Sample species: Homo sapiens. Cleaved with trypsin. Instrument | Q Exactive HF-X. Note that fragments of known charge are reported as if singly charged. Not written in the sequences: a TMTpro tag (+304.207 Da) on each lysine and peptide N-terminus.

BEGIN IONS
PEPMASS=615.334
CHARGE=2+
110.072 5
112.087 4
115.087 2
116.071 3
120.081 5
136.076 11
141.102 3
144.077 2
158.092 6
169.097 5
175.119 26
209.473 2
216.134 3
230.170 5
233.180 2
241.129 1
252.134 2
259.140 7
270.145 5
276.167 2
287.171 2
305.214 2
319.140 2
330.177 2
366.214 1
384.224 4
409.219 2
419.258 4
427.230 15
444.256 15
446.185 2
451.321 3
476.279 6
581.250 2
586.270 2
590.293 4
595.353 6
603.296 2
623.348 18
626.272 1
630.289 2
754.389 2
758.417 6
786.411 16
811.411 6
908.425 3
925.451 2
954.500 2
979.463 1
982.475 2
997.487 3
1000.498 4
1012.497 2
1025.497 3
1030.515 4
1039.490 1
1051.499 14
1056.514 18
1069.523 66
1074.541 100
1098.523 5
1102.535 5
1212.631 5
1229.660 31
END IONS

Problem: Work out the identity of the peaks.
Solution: {"112.087": "imm R-NH3", "120.081": "imm F", "136.076": "imm Y", "158.092": "y1-NH3", "175.119": "y1", "252.134": "int PAT-H2O", "259.140": "y2-NH3", "270.145": "int PAT", "276.167": "y2", "305.214": "intact tag", "330.177": "y3-NH3", "419.258": "b1", "427.230": "y4-NH3", "444.256": "y4", "476.279": "b2", "590.293": "y5-NH3", "595.353": "a3", "623.348": "b3", "754.389": "y6", "758.417": "a4", "786.411": "b4", "811.411": "y7", "954.500": "b6", "1229.660": "precursor"}

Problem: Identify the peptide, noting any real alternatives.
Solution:
1. NGFYPATR	99%